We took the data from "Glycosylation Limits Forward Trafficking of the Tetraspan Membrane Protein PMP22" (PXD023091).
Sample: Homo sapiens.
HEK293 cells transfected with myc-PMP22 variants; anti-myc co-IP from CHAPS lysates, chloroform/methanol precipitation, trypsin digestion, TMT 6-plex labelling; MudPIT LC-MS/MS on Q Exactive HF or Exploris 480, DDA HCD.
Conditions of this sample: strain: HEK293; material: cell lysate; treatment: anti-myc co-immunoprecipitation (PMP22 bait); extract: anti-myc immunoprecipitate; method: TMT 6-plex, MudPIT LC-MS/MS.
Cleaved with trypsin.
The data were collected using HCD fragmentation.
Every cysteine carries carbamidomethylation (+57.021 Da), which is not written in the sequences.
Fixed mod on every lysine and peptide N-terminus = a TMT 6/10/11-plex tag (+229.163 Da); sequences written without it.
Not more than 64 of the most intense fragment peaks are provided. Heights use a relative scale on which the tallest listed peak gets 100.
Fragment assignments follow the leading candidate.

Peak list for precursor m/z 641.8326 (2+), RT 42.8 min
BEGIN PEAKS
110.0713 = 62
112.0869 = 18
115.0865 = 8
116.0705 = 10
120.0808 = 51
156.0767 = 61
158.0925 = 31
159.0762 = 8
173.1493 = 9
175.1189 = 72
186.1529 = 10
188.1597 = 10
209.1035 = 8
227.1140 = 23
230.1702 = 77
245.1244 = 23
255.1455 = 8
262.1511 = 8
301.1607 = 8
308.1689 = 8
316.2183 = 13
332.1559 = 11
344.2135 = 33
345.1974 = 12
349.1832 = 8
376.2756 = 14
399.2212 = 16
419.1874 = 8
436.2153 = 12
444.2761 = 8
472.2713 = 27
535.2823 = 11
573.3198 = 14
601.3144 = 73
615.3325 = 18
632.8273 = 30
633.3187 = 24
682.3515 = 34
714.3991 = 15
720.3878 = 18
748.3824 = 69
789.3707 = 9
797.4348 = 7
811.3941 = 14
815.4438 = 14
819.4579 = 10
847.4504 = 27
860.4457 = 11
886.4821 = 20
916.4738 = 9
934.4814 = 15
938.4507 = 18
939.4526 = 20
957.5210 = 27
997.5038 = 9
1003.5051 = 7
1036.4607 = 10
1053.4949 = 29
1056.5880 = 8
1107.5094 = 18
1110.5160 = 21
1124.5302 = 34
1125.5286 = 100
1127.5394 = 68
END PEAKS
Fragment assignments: imm R-NH3 (112.0869), imm F (120.0808), y1-NH3 (158.0925), y1 (175.1189), cleaved tag (230.1702), y2-NH3 (245.1244), y2 (262.1511), a1 (316.2183), y3-NH3 (332.1559), b1 (344.2135), y3 (349.1832), y4-NH3 (419.1874), y4 (436.2153), a2 (444.2761), b2 (472.2713), y5 (535.2823), a3 (573.3198), b3 (601.3144), precursor-H2O++ (632.8273), precursor-NH3++ (633.3187), y6 (682.3515), a4 (720.3878), b4 (748.3824), y7 (811.3941), a5 (819.4579), b5 (847.4504), b6-H2O (916.4738), b6 (934.4814), y8 (939.4526), b7-H2O (1003.5051)
Shortlist: {"NQEFVSSSR": "secure"}
Elemental formula: C51[13C]4H88N15[15N]O19
Precursor error: -0.8 ppm
Explained intensity: 52%
Backbone bonds with an ion: 8 of 8
Species: Homo sapiens
Observed mass: 1281.651 Da